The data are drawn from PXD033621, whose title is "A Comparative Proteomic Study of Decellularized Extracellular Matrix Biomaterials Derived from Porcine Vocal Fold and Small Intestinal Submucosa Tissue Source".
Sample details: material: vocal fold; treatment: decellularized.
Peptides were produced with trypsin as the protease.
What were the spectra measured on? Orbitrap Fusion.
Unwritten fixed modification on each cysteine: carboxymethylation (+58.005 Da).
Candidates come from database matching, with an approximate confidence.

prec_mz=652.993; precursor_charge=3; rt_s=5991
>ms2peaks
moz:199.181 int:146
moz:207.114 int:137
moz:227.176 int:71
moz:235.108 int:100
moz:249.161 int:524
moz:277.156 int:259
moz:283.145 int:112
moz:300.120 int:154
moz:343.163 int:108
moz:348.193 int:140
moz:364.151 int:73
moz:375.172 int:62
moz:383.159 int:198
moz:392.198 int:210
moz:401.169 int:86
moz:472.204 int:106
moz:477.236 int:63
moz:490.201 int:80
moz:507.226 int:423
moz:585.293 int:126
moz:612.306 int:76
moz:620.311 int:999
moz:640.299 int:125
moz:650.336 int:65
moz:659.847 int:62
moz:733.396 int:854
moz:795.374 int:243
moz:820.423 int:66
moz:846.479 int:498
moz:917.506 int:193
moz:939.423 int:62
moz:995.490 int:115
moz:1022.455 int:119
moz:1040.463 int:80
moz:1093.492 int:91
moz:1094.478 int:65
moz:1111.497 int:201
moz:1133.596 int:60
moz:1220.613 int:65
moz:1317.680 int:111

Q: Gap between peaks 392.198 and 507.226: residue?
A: The interval measures 115.028 and matches aspartate (D), residue mass 115.027.

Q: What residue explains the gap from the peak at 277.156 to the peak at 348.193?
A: The distance between the peaks is 71.037, which fits the residue mass of alanine (A), 71.037.

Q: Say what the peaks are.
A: 620.311 = y5; 733.396 = y6; 249.161 = a2; 846.479 = y7; 507.226 = y4; 277.156 = b2; 392.198 = y3; 1111.497 = b10; 300.120 = int. PSD; 199.181 = int. LL-CO; 348.193 = b3; 207.114 = int. YA-CO; 585.293 = int. PSDTAL; 640.299 = b5; 1022.455 = b9-H2O; 1317.680 = y12; 343.163 = int. LDN; 472.204 = int. PSDTA; 235.108 = int. YA; 1093.492 = b10-H2O; 401.169 = int. PSDT; 1040.463 = b9; 490.201 = y4-NH3; 612.306 = a5; 364.151 = int. AYE; 227.176 = int. LL; 650.336 = y12-H2O++; 939.423 = b8; 375.172 = y3-NH3; 1133.596 = y10

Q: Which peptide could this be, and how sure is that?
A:
1. LYAYEPSDTALLLDNMK (0.99)